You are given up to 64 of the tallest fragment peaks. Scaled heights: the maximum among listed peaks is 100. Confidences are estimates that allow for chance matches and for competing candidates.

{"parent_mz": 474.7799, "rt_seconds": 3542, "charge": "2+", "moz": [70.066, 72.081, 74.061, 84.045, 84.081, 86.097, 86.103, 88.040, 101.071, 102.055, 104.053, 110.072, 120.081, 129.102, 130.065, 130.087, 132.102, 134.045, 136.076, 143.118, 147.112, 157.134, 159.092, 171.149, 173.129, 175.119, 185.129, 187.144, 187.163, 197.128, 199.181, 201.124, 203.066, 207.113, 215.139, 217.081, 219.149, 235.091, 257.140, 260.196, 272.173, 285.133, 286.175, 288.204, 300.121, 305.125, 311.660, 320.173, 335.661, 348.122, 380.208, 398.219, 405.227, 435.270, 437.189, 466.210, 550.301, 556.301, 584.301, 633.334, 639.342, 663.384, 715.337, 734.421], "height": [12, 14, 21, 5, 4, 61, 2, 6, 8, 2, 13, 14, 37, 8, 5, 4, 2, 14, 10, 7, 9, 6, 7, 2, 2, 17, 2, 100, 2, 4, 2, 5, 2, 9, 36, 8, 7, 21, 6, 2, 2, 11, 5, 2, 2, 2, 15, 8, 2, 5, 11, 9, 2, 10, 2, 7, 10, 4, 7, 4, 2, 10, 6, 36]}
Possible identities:
  TLALDFLR | 0.99
PTMs: none
Backbone bonds with an ion: 6 of 7
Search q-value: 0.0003
Order not fixed by the main ion series: T1-L2
Assignments: 187.144 is a2 | 86.097 is L/I immonium | 120.081 is F immonium | 215.139 is b2 | 734.421 is y6 | 74.061 is a1 | 175.119 is y1 | 663.384 is y5 | 435.270 is y3 | 550.301 is y4 | 157.134 is internal-LA-28 | 88.040 is D immonium | 286.175 is b3 | 197.128 is b2-18 | 288.204 is y2 | 185.129 is internal-LA

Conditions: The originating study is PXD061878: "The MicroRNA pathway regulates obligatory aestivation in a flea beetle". This sample is of Psylliodes chrysocephalus origin. Sample conditions: material: whole body, adult females (pool of 4). Enzyme: trypsin. Data were collected with HCD fragmentation on Q Exactive.